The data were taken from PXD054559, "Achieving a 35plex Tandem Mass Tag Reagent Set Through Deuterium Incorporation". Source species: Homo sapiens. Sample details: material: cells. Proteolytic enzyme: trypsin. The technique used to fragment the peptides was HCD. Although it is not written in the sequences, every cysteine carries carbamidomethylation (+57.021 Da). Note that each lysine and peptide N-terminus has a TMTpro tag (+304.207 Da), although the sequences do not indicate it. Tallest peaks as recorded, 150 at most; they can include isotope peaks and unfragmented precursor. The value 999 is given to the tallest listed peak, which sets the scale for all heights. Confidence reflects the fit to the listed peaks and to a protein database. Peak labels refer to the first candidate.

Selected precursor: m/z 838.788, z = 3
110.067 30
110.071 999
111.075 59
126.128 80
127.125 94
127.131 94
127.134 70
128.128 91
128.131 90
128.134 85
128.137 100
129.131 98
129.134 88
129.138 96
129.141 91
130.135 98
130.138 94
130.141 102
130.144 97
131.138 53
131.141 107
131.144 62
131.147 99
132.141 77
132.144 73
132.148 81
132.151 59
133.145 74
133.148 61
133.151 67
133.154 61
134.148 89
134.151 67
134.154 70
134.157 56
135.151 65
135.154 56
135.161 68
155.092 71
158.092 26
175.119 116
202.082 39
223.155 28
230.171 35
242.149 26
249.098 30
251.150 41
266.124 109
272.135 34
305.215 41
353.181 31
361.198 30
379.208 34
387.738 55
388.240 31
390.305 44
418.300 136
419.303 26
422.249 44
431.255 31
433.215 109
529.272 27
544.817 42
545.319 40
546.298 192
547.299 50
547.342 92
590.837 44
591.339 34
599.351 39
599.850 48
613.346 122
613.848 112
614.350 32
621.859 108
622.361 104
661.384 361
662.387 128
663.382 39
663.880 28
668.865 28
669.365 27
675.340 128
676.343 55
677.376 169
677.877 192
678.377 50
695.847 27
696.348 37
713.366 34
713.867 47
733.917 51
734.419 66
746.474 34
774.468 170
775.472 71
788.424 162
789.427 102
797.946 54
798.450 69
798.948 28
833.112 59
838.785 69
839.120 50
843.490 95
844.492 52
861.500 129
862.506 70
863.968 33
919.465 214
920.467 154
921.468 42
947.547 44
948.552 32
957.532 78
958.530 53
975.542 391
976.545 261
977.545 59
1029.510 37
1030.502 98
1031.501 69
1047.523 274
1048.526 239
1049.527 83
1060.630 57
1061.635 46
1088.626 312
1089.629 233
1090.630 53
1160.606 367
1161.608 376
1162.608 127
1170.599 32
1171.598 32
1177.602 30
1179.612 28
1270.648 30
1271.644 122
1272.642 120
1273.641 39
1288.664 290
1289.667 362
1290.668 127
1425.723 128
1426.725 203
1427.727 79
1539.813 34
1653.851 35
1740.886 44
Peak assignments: 175.119: y1, 433.215: y4, 546.298: y5, 675.340: y6, 788.424: y7, 919.465: y8, 1047.523: y9, 1160.606: y10, 1288.664: y11, 1425.723: y12, 713.366: y12^2, 418.300: b1, 547.342: b2, 661.384: b3, 774.468: b4, 861.500: b5, 975.542: b6, 1088.626: b7, 613.346: b8^2, 677.376: b9^2, 733.917: b10^2, 797.946: b11^2, 158.092: y1-17, 272.135: y2-17, 529.272: y5-17, 1029.510: y9-18, 1030.502: y9-17, 1270.648: y11-18, 1271.644: y11-17, 843.490: b5-18, 957.532: b6-18, 668.865: b9-17^2, 1161.608: b18-17^2, 390.305: a1, 746.474: a4, 947.547: a6, 1060.630: a7, 202.082: int(SN), 223.155: int(LH-28), 242.149: int(QL), 251.150: int(LH), 266.124: int(HQ), 379.208: int(LHQ), 110.071: H immonium, 305.215: intact tag, 126.128: reporter ion, 127.125: reporter ion, 127.131: reporter ion, 127.134: reporter ion, 128.128: reporter ion, 128.131: reporter ion, 128.134: reporter ion, 128.137: reporter ion, 129.131: reporter ion, 129.134: reporter ion, 129.138: reporter ion, 129.141: reporter ion, 130.135: reporter ion, 130.138: reporter ion, 130.141: reporter ion, 130.144: reporter ion, 131.138: reporter ion, 131.141: reporter ion, 131.144: reporter ion, 131.147: reporter ion, 132.141: reporter ion, 132.144: reporter ion, 132.148: reporter ion, 132.151: reporter ion, 133.145: reporter ion, 133.148: reporter ion, 133.151: reporter ion, 133.154: reporter ion, 134.148: reporter ion, 134.151: reporter ion, 134.154: reporter ion, 134.157: reporter ion, 135.151: reporter ion, 135.154: reporter ion, 135.161: reporter ion, 111.075: H immonium+i, 419.303: b1+i, 547.299: y5+i, 613.848: b8^2+i, 614.350: b8^2+2i, 662.387: b3+i, 669.365: b9-17^2+i, 676.343: y6+i, 677.877: b9^2+i, 678.377: b9^2+2i, 713.867: y12^2+i, 734.419: b10^2+i, 775.472: b4+i, 789.427: y7+i, 798.450: b11^2+i, 798.948: b11^2+2i, 844.492: b5-18+i, 862.506: b5+i, 920.467: y8+i, 921.468: y8+2i, 948.552: a6+i, 958.530: b6-18+i, 976.545: b6+i, 977.545: b6+2i, 1031.501: y9-17+i, 1048.526: y9+i, 1049.527: y9+2i, 1061.635: a7+i, 1089.629: b7+i, 1090.630: b7+2i, 1272.642: y11-17+i, 1273.641: y11-17+2i, 1289.667: y11+i, 1290.668: y11+2i, 1426.725: y12+i, 1427.727: y12+2i
First choice: IENLSNLHQLQMLELGSNR isolated at M+1
ID confidence: very likely, 90%
Mods: only the fixed ones
Elemental formula: C101[13C]7H182N30[15N]2O34S
Protein: Protein phosphatase 1 regulatory subunit 7 (PPP1R7, Q15435)
Protein's organism: Homo sapiens
Residues whose order the peaks leave open: G16-N18